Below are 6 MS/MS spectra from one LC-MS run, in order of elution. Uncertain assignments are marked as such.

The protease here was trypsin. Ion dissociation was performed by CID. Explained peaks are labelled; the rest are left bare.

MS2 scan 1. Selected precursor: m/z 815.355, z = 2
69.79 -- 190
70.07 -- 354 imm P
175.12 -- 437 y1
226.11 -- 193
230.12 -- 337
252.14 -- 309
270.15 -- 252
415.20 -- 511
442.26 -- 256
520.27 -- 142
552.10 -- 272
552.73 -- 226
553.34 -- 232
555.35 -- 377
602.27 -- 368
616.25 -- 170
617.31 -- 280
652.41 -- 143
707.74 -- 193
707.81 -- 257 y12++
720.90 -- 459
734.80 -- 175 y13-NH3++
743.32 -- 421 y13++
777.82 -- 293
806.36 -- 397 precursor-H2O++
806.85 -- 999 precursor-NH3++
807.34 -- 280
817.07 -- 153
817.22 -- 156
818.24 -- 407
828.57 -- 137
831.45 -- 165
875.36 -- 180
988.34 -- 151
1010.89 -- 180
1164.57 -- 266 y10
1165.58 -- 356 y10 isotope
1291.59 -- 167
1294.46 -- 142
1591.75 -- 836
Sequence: GSAPDVPMQNYGSLR + a calcium ion in place of two protons (+37.947 Da) (site open)
Probability: 40%
Other candidates: nothing close
Measured neutral mass: 1628.695 Da

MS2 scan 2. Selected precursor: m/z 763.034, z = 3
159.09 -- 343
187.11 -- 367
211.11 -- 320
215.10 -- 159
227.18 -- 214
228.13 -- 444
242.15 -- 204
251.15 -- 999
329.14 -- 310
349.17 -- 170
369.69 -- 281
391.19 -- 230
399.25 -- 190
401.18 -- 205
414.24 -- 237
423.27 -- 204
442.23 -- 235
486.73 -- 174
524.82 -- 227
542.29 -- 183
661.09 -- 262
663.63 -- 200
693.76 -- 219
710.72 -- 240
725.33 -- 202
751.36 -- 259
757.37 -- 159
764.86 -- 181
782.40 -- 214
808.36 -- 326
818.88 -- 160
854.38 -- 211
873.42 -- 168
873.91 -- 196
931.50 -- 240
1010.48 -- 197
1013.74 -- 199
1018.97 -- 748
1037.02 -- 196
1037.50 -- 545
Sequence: unknown
Measured neutral mass: 2286.080 Da

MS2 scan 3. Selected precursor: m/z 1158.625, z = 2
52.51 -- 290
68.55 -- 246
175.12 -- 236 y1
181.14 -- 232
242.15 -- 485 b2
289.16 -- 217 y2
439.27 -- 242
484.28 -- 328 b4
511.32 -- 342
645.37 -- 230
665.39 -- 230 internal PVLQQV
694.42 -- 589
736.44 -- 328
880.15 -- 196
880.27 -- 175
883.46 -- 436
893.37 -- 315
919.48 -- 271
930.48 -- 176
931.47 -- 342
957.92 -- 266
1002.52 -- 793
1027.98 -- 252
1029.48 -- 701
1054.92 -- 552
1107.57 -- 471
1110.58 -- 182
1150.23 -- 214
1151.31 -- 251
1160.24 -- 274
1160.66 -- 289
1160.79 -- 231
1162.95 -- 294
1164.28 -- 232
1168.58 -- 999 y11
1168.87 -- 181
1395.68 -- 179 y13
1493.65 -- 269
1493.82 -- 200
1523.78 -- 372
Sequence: IQKNPVLQQVACLGYSSVVNR
Probability: 85%
Other candidates: nothing close
Mods: none
Calculated mass: 2315.2420 Da
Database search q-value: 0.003
Measured neutral mass: 2315.235 Da

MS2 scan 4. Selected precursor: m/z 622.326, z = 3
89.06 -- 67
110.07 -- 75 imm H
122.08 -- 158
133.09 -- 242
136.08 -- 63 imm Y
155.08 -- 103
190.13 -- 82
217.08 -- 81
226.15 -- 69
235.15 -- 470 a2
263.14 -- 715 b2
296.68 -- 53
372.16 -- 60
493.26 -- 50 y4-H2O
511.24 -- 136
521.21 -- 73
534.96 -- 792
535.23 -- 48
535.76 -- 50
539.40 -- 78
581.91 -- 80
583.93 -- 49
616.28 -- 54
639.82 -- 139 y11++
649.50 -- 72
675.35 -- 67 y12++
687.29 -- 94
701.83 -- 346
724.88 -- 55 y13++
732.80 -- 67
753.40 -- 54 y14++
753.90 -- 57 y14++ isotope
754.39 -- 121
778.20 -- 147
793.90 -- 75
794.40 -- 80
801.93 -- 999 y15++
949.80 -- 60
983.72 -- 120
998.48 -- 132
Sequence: YVPGVALVLGFSEAHQR plus a sodium ion in place of a proton (+21.982 Da), site not determined
Probability: 40%
Other candidates: nothing close
Measured neutral mass: 1863.956 Da

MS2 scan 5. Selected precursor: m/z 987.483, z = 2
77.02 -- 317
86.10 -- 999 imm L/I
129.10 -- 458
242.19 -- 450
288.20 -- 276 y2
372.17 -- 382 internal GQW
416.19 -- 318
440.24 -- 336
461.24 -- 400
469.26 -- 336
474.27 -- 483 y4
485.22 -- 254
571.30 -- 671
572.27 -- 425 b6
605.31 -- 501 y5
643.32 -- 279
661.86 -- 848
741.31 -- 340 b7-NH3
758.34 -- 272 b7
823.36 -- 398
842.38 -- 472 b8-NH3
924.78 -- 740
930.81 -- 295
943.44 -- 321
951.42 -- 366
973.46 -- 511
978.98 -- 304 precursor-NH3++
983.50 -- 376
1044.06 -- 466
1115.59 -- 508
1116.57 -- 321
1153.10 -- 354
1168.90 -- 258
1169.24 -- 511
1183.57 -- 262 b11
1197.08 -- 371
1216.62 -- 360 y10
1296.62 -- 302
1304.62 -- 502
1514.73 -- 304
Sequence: N[+0.9840]SIAGQWTQPVWMGELR
Probability: 55%
Other candidates: nothing close
Measured neutral mass: 1972.951 Da

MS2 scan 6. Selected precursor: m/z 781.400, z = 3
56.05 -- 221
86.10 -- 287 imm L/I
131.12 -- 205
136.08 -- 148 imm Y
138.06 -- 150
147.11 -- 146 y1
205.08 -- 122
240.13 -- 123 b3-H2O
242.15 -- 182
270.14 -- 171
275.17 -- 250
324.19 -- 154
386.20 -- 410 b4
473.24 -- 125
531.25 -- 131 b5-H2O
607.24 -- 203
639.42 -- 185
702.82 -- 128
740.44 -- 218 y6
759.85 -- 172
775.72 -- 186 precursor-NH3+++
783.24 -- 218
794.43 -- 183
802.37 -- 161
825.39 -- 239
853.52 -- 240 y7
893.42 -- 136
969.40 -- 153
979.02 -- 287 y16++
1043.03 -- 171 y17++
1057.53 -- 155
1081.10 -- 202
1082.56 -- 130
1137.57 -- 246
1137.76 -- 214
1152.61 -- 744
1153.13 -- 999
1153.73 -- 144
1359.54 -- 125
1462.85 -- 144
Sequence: GSLQYQFGSELLQLPVHLFK with a calcium ion in place of two protons (+37.947 Da) (unlocalised)
Probability: 40%
Other candidates: nothing close
Measured neutral mass: 2341.178 Da